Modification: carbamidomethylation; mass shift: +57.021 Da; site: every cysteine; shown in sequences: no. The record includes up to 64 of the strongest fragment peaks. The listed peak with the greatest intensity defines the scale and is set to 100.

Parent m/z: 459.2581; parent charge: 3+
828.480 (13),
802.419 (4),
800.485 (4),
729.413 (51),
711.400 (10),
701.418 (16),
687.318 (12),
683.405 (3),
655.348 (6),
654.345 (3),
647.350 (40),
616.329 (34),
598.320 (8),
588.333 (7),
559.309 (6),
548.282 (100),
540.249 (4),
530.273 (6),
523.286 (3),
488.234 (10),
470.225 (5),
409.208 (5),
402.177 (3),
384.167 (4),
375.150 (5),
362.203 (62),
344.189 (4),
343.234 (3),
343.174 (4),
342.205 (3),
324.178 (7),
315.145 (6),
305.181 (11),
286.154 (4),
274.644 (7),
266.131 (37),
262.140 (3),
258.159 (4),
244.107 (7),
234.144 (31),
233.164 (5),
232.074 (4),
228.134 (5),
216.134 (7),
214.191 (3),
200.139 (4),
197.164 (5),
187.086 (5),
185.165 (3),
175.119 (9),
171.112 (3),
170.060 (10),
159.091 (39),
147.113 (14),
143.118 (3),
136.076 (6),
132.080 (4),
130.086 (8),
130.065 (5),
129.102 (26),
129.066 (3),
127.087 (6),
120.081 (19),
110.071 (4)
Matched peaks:
147.11  y1 +K
234.14  y2 +S
305.18  y3 +A
362.20  y4 +G
548.28  y5 +W
274.64  y5 2+
647.35  y6 +V
324.18  y6 2+
343.23  b3 +KIT
559.31  b5 +TD
616.33  b6 +G
729.41  b7 +L
828.48  b8 +V
129.10  y1-H2O
130.09  y1-NH3
216.13  y2-H2O
344.19  y4-H2O
530.27  y5-H2O
266.13  y5-NH3 2+
598.32  b6-H2O
711.40  b7-H2O
214.19  a2
588.33  a6
701.42  a7
800.49  a8
129.07  int(GA)
143.12  int(GL-CO)
171.11  int(GL)
244.11  int(WG)
258.16  int(VW-CO)
286.15  int(VW)
315.15  int(WGA)
343.17  int(VWG)
375.15  int(TTDG)
402.18  int(WGAS)
159.09  imm. W
Leading candidate: KITTDGLVWGASK
Est. probability: 99%
PTMs: none
Chemical formula: C62H102N16O19
Calculated mass: 1374.7507 Da
Bond coverage: 9 of 12
Measured neutral mass: 1374.752 Da
Order not fixed by the main ion series: K1-T3, T4-D5

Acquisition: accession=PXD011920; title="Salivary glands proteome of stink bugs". Sample details: material: salivary glands (mature females); extract: soluble protein, trypsin digest. The proteins underwent trypsin digestion. MS/MS acquired on Q Exactive Plus.